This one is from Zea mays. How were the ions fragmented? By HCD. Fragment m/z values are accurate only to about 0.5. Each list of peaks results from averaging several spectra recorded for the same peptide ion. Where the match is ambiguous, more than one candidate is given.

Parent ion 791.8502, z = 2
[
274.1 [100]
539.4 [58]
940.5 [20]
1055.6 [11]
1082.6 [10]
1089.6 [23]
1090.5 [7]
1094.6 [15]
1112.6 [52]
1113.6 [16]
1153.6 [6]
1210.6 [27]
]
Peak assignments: 539.4 = y5, 1153.6 = y11, 1210.6 = y12, 274.1 = b3, 940.5 = y10-98, 1055.6 = y11-98, 1112.6 = y12-98, 1113.6 = y12-98 iso1
Peptide matches:
* MAAVGDASSSS[+79.9663]PVAPR - low
* MAAVGDAS[+79.9663]SSSPVAPR - very low
* MAAVGDASS[+79.9663]SSPVAPR - very low
* MAAVGDASSS[+79.9663]SPVAPR - very low